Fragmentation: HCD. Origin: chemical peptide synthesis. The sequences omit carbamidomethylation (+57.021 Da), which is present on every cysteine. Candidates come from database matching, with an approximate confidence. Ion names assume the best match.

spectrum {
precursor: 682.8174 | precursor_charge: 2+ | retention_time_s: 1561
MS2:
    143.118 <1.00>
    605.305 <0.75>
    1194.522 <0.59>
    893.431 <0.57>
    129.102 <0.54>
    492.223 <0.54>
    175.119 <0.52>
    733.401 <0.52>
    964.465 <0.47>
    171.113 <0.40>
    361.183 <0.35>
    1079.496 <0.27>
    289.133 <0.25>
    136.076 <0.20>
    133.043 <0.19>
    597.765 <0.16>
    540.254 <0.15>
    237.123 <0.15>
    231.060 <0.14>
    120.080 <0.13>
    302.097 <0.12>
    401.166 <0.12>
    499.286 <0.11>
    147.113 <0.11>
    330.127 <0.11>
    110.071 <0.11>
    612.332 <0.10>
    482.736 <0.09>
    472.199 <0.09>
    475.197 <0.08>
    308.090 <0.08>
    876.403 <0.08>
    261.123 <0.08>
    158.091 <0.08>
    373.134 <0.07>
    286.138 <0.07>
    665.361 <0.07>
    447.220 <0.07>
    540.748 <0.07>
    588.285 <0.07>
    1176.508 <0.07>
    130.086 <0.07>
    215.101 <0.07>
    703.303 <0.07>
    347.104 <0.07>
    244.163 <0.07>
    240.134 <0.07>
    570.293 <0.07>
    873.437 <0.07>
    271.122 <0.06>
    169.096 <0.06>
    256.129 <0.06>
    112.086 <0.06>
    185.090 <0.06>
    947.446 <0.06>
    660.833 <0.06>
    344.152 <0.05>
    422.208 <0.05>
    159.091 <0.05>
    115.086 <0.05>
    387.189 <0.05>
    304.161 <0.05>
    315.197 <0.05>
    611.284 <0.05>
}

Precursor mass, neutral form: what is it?
By the relation M = (m/z − 1.00728) × 2, M is 1363.620 Da.

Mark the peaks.
immonium R-NH3 (112.086); immonium C(cam) (133.043); a2 (143.118); y1-NH3 (158.091); b2 (171.113); y1 (175.119); VD internal (215.101); DD internal (231.060); b3 (286.138); CK internal (289.133); DDA internal (302.097); y2 (304.161); VDD internal (330.127); y3-NH3 (344.152); DAC internal (347.104); y3 (361.183); b4 (401.166); y7++ (447.220); b5 (472.199); y4-NH3 (475.197); y8++ (482.736); y4 (492.223); y9++ (540.254); y5-NH3 (588.285); y10++ (597.765); y5 (605.305); y6 (733.401); y7-NH3 (876.403); y7 (893.431); y8-NH3 (947.446); y8 (964.465); y9 (1079.496); y10-H2O (1176.508); y10 (1194.522)

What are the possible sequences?
1. AVDDACKLMGER: 99%

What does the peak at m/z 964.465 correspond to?
m/z 964.465 is labelled y8, which refers to the last 8 residues (ACKLMGER), charge 1+.